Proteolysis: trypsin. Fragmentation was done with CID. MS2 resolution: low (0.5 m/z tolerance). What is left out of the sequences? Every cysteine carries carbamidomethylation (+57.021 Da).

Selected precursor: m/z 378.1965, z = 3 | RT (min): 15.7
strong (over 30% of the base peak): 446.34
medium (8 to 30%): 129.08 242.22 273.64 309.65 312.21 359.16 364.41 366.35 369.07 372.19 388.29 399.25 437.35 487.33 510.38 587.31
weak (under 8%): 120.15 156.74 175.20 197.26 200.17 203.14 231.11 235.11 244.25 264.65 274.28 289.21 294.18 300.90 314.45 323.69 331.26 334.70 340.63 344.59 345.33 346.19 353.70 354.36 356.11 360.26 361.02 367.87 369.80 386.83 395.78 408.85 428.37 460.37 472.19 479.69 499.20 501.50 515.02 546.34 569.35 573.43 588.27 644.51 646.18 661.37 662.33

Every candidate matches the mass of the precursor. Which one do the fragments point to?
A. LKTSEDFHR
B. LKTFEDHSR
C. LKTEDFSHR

C: LKTEDFSHR. The b and y ion matches total 8 for A, 9 for B and 18 for C.

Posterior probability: 0.99
Labelled peaks: y7²⁺ (446.34) | prec-H2O³⁺ (372.19) | y8²⁺ (510.38) | y4²⁺ (273.64) | y3 (399.25) | y7-H2O²⁺ (437.35) | b5 (587.31) | y2 (312.21) | b2 (242.22) | b6-NH3²⁺ or b6-H2O²⁺ (359.16) | y5 (661.37) | y5²⁺ (331.26) | y4 (546.34) | b5-H2O (569.35) | F immonium (120.15) | y1 (175.20) | y6²⁺ (395.78) | b5+i (588.27) | y5+i (662.33)